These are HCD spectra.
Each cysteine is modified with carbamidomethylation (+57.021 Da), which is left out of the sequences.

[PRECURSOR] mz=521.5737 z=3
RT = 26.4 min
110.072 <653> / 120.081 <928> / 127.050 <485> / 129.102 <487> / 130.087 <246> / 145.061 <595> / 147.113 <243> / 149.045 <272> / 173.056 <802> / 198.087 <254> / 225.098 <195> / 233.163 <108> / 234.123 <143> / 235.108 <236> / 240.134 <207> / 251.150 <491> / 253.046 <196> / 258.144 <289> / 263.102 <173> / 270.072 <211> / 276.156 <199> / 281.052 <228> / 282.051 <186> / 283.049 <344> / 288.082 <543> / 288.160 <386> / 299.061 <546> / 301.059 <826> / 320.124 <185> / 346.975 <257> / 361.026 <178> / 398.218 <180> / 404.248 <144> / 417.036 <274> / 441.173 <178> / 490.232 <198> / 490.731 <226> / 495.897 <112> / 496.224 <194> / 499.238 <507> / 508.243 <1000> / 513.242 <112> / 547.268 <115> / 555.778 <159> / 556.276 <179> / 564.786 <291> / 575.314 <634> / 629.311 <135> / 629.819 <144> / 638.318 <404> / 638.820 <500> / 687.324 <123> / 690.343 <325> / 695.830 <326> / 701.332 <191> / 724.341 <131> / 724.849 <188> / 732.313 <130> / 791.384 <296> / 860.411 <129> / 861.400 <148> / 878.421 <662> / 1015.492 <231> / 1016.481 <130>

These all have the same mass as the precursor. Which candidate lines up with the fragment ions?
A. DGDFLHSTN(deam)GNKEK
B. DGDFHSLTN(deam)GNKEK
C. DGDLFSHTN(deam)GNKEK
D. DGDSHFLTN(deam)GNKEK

Answer: A

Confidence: near certain
Fragment annotation:
m/z 110.072: immonium H
m/z 120.081: immonium F
m/z 129.102: y1-H2O
m/z 130.087: y1-NH3
m/z 145.061: a2
m/z 147.113: y1
m/z 173.056: b2
m/z 225.098: internal HS
m/z 235.108: internal DF-CO
m/z 251.150: internal LH
m/z 258.144: y2-H2O
m/z 263.102: internal DF
m/z 270.072: b3-H2O
m/z 276.156: y2
m/z 288.082: b3
m/z 288.160: y5^2
m/z 320.124: internal GDF
m/z 398.218: internal FLH
m/z 404.248: y3
m/z 441.173: internal HSTN(deam)
m/z 499.238: y9-H2O^2
m/z 508.243: y9^2
m/z 513.242: internal DFLH
m/z 555.778: y10-H2O^2
m/z 556.276: y10-NH3^2
m/z 564.786: y10^2
m/z 575.314: y5
m/z 629.311: y11-H2O^2
m/z 629.819: y11-H2O^2 isotope
m/z 638.318: y11^2
m/z 638.820: y11^2 isotope
m/z 687.324: y12-NH3^2
m/z 690.343: y6
m/z 695.830: y12^2
m/z 724.341: y13^2
m/z 724.849: y13^2 isotope
m/z 791.384: y7
m/z 860.411: y8-H2O
m/z 861.400: y8-NH3
m/z 878.421: y8
m/z 1015.492: y9